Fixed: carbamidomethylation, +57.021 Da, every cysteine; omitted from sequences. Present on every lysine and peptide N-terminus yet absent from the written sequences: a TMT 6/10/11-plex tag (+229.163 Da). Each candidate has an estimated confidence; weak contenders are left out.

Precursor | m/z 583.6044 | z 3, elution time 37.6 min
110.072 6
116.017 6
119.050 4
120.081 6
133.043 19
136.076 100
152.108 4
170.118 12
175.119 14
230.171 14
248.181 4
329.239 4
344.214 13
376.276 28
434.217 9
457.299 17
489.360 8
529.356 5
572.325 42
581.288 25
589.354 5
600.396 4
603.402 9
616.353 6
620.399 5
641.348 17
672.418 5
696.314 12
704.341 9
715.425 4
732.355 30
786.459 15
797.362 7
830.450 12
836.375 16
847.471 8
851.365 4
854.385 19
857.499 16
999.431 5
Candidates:
- NIDCYGTDFCVR | confident
Modified residues: only the fixed ones
Error: +3.0 ppm
Cleavages seen: 10 of 11
Measured neutral mass: 1747.791 Da
Order not shown by the fragments: C10-V11
Explained peaks: {"175.119": "y1", "434.217": "y3", "581.288": "y4", "696.314": "y5", "797.362": "y6", "854.385": "y7", "344.214": "b1", "457.299": "b2", "572.325": "b3", "732.355": "b4", "836.375": "y7-H2O", "999.431": "y8-H2O", "120.081": "immonium F", "133.043": "immonium C(cam)", "136.076": "immonium Y", "230.171": "cleaved tag"}

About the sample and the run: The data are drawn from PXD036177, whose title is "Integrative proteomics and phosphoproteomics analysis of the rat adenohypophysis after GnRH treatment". The sample was prepared from Rattus norvegicus. Sample conditions: material: adenohypophysis; multiplexed conditions: negative control and GnRH (gonadorelin) treated. Peptides were produced with trypsin as the protease. MS2 spectra: HCD, acquired on Q Exactive HF.